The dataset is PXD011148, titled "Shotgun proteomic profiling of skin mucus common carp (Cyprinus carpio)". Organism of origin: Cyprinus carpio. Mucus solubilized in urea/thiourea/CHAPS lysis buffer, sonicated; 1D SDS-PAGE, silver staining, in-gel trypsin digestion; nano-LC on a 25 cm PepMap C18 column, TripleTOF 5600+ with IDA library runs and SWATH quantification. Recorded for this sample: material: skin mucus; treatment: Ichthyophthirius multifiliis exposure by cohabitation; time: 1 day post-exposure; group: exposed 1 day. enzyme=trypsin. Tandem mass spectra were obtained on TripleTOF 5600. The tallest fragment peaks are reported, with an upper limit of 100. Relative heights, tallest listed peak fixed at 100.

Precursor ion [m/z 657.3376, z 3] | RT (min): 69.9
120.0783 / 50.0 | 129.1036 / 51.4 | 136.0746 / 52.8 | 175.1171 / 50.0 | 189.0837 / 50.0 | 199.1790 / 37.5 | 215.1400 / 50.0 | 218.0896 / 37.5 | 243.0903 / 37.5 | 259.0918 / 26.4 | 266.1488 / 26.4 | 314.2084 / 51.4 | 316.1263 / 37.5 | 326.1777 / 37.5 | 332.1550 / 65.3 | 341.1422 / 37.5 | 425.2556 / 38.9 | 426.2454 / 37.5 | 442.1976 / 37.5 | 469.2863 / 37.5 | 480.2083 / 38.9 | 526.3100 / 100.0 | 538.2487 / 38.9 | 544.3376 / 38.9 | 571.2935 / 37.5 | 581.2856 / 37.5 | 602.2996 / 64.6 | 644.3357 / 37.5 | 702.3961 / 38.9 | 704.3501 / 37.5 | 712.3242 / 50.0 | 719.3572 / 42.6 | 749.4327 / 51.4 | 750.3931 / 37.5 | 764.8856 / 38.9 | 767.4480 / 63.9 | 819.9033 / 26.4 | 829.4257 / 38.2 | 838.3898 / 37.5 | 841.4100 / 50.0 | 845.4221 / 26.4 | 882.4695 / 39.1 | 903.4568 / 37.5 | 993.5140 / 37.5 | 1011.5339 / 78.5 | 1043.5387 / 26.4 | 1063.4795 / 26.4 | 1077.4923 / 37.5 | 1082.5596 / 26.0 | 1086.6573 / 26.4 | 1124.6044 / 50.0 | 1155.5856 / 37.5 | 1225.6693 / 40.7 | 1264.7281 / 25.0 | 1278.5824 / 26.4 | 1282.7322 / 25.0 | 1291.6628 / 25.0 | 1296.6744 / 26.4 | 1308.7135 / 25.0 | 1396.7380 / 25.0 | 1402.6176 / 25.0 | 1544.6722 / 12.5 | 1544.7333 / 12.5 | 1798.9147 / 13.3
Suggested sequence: ISIEMNGTLEDQLTHLR - very high, 99%
Modifications: none | Monoisotopic mass: 1968.9939 Da | Share of listed intensity explained: 26% | Bond coverage: 10 of 16 | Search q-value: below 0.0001 | Measured neutral mass: 1968.991 Da | Order not fixed by the main ion series: I1-I3, E4-M5, N6-G7, Q12-L13, H15-L16
Marked peaks:
* 175.1171 = y1
* 314.2084 = b3
* 425.2556 = y3
* 526.3100 = y4
* 749.4327 = y6-H2O
* 767.4480 = y6
* 819.9033 = y14-H2O++
* 882.4695 = y7
* 993.5140 = y8-H2O
* 1011.5339 = y8
* 1124.6044 = y9
* 1225.6693 = y10
* 1396.7380 = y12